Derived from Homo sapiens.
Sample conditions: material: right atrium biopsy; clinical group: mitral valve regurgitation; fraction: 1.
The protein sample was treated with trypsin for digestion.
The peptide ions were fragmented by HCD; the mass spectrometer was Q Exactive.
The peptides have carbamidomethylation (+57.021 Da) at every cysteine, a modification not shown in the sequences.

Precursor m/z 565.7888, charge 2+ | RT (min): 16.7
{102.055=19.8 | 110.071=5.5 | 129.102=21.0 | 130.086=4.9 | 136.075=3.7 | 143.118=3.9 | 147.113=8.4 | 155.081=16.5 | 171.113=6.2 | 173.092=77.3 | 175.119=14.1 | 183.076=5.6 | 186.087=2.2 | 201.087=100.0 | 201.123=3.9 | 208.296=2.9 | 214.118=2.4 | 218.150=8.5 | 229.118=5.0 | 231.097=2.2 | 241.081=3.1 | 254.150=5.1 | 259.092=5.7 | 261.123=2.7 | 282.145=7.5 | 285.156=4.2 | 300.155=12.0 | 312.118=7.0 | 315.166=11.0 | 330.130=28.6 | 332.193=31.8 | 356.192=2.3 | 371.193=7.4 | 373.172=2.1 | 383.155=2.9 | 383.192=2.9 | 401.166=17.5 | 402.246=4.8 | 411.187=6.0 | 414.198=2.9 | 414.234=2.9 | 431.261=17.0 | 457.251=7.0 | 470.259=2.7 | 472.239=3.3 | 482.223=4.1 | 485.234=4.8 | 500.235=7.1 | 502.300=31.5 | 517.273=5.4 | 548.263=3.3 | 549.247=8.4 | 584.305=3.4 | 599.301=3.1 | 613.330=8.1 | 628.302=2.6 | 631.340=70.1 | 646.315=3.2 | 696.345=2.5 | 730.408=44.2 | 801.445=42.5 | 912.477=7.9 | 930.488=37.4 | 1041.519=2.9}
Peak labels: y1+ +K 147.11, y2+ +A 218.15, y3+ +N 332.19, y4+ +V 431.26, y5+ +A 502.30, y6+ +E 631.34, y7+ +V 730.41, y8+ +A 801.45, y9+ +E 930.49, b2+ +AE 201.09, b3+ +E 330.13, b4+ +A 401.17, b5+ +V 500.24, y1-H2O+ 129.10, y1-NH3+ 130.09, y2-NH3+ 201.12, y3-NH3+ 315.17, y4-NH3+ 414.23, y6-H2O+ 613.33, y9-H2O+ 912.48, y10-H2O+ 1041.52, b2-H2O+ 183.08, b3-H2O+ 312.12, b4-H2O+ 383.16, b5-H2O+ 482.22, a2+ 173.09, a4+ 373.17, a5+ 472.24, internal-AV-CO 143.12, internal-AV 171.11, internal-NA 186.09, internal-VN 214.12, internal-VE 229.12, internal-EE-CO 231.10, internal-EE-H2O 241.08, internal-EE 259.09, internal-EAV-H2O 282.15, internal-AVN 285.16, internal-EAV 300.16, internal-AVNA 356.19, internal-AVEA 371.19, internal-EAVN 414.20, imm E 102.06
Proposed peptide: AEEAVEAVNAK, very strong
Formula: C47H79N13O19
Monoisotopic mass: 1129.5615 Da
Error: +1.4 ppm
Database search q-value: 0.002
Cleavage: one end was not made by the enzyme
Order not fixed by the main ion series: A1-E2